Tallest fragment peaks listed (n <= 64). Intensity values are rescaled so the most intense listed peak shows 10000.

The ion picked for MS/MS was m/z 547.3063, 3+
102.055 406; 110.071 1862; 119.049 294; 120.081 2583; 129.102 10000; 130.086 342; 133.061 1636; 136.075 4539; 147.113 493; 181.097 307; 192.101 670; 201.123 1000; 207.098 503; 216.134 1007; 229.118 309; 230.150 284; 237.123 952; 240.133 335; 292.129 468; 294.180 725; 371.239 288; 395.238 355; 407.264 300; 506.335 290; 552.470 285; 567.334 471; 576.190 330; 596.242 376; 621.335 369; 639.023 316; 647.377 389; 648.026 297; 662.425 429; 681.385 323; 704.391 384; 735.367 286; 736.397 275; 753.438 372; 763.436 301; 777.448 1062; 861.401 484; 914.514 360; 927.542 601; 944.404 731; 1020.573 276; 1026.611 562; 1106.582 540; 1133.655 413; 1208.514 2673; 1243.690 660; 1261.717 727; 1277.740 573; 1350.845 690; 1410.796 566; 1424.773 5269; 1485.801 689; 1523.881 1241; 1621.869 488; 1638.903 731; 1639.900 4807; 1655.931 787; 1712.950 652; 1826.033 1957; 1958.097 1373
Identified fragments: y1 at 147.113, y2 at 294.180, y3 at 407.264, y4 at 506.335, y6 at 662.425, y7 at 777.448, y9 at 1020.573, y10 at 1133.655, y10^2 at 567.334, y11 at 1261.717, y12 at 1424.773, b2 at 216.134, b6 at 735.367, y1-H2O at 129.102, y1-NH3 at 130.086, y11-H2O at 1243.690, b3-H2O^2 at 181.097, p at 1639.900, Imm-F at 120.081, Imm-Y at 136.075
Top hit: SKYQLDKDGVVLFK (almost certain)
Mods: none | Matched intensity: 55% | Cleavages seen: 11 of 13 | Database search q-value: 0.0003 | Protein match: Protein disulfide-isomerase (P4HB, P05307) | Species: Bos taurus | Neutral mass: 1638.897 Da | Residues the ladder does not order: S1-K2, G9-V10

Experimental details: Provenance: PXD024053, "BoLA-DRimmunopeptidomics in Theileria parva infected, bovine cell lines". In terms of species, the sample is from Bos taurus. The peptides were not produced by a protease digestion step.